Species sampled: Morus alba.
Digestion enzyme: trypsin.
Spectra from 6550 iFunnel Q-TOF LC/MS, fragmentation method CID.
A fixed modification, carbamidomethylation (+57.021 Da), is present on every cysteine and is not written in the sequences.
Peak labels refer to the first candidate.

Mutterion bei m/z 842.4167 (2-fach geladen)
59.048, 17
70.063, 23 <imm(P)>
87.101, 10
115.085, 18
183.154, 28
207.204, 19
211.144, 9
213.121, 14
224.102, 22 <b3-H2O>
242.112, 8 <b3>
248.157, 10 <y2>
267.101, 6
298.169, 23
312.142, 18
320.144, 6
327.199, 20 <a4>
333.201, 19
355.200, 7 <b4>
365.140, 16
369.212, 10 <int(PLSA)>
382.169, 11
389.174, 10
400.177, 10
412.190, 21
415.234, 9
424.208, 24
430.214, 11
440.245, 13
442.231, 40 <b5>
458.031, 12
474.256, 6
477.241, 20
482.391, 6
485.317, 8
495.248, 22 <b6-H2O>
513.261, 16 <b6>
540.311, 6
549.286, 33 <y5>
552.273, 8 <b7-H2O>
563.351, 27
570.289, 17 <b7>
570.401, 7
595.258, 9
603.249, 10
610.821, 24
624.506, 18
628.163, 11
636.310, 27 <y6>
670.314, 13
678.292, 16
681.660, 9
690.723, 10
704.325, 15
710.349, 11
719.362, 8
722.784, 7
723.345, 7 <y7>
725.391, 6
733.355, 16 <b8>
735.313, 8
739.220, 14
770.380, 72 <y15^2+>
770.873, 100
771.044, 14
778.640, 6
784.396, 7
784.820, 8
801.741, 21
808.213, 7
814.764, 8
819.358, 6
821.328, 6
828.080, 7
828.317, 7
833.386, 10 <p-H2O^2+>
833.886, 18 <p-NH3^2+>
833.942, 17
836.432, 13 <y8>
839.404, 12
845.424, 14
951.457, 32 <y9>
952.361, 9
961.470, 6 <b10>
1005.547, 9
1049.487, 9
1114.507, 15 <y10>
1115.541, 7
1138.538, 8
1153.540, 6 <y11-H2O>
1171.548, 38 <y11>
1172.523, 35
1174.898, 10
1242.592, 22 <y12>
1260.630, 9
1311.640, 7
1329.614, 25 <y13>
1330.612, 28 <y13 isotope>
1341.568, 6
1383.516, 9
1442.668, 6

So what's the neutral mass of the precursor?
(m/z − 1.00728) × 2 = 1682.819 Da.

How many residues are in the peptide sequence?
The peptide is 17 residues long.

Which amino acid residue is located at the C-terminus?
Lysine, i.e. K.

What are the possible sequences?
GSPLSAGYDLSSATETK (prob. 90%)

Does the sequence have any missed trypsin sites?
None.